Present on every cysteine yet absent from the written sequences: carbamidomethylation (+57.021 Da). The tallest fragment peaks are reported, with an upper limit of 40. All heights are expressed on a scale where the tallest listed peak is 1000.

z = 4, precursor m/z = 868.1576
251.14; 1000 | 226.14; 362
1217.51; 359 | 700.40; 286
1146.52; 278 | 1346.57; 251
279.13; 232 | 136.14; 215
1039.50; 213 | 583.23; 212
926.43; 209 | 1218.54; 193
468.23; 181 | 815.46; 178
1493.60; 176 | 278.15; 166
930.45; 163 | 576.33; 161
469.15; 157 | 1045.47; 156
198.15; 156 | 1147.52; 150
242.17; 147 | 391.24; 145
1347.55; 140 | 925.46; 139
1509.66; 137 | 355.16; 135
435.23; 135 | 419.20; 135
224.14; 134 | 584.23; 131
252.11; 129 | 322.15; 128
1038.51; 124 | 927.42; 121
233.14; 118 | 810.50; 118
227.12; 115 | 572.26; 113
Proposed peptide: DYTGLFFCHPLSAPGSLIFEATDDDQHLFR (confidence 90%)
Chemical formula: C158H225N39O48S | Error: -2.1 ppm | Bonds covered: 14 of 29 | Source protein: Cadherin-17 (CDH17, Q12864) | Neutral mass: 3468.601 Da
Peak labels: y2 at 322.15, y3 at 435.23, y4 at 572.26, y5 at 700.40, y6 at 815.46, y7 at 930.45, y8 at 1045.47, y9 at 1146.52, y10 at 1217.51, y11 at 1346.57, y12 at 1493.60, y24+++ at 925.46, b2 at 279.13, b13 at 1509.66, b4-H2O at 419.20, a2 at 251.14, immonium Y at 136.14, y9 isotope at 1147.52, y10 isotope at 1218.54, y11 isotope at 1347.55

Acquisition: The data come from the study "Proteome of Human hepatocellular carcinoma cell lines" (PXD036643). Sample species: Homo sapiens. Conditions of this sample: run type: fraction series; strain: HCCLM3; material: cultured cells; health: hepatocellular carcinoma; medium: DMEM with 10% fetal bovine serum; extract: whole-cell lysate tryptic peptides, high-pH reversed-phase fractionated; fraction: 1. The protease here was trypsin. Acquisition: HCD on Q Exactive HF. Fragment m/z values are accurate only to about 0.5.